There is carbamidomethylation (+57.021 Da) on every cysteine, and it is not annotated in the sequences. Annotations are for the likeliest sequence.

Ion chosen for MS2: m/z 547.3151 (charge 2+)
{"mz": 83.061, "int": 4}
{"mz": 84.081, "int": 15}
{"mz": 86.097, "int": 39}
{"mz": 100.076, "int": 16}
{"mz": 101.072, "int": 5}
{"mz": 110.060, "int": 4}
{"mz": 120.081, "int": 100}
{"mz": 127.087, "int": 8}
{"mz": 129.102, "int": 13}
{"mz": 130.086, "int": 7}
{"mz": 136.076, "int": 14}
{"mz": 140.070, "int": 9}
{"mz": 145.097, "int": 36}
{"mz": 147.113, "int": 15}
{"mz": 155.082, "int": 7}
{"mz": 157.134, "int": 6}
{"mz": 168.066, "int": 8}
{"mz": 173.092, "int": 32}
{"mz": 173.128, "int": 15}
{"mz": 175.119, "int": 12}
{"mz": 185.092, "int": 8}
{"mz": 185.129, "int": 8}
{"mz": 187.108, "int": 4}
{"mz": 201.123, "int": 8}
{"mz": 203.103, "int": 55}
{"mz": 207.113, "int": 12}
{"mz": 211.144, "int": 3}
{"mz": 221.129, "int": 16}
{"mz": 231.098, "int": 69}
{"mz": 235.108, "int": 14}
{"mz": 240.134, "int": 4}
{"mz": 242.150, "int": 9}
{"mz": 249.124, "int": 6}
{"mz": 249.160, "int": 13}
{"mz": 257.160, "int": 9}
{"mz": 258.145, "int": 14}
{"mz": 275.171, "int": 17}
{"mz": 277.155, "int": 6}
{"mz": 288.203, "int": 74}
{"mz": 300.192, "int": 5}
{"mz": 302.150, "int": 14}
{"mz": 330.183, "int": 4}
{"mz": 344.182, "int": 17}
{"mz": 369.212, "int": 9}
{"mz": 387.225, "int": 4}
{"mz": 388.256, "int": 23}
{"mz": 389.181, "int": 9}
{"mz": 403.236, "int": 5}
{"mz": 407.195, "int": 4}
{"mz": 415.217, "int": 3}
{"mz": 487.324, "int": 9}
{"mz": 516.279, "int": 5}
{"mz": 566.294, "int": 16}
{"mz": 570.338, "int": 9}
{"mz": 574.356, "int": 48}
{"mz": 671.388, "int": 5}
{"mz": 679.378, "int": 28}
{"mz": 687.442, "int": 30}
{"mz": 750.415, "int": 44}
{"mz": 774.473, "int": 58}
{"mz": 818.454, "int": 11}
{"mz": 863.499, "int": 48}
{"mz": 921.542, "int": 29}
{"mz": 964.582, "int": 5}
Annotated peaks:
mz,ion
147.113,y1
275.171,y2
388.256,y3
487.324,y4
574.356,y5
687.442,y6
774.473,y7
921.542,y8
173.092,b2
407.195,b4
129.102,y1-H2O
130.086,y1-NH3
257.160,y2-H2O
258.145,y2-NH3
155.082,b2-H2O
302.150,b3-H2O
389.181,b4-H2O
145.097,a2
173.128,SI-CO internal
187.108,SV internal
201.123,SI internal
207.113,FS-CO internal
221.129,TF-CO internal
235.108,FS internal
242.150,LQ internal
249.124,TF internal
300.192,ISV internal
387.225,SISV internal
84.081,Imm-K-NH3
86.097,Imm-L/I
101.072,Imm-Q
120.081,Imm-F
Likeliest peptide: ATFSISVLQK
Assignment confidence: 0.99
Also possible: none in contention
Modifications: none | Chemical formula: C50H84N12O15 | Calculated monoisotopic mass: 1092.6179 Da | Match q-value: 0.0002 | Observed mass: 1092.616 Da | Cleavage: one end was not made by the enzyme | Residues the ladder does not order: A1-T2

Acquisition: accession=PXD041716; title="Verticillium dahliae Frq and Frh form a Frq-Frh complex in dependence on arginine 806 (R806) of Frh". The sample originates from Verticillium dahliae JR2. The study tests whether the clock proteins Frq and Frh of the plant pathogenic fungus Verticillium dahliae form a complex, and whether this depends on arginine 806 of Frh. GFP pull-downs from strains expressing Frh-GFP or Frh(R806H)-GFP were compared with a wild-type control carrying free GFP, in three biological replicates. The peptides come from proteins digested with trypsin. Note that the instrument was Q Exactive HF. Peaks come from MaxQuant's processed lists, in which most multiply charged fragments are given as 1+.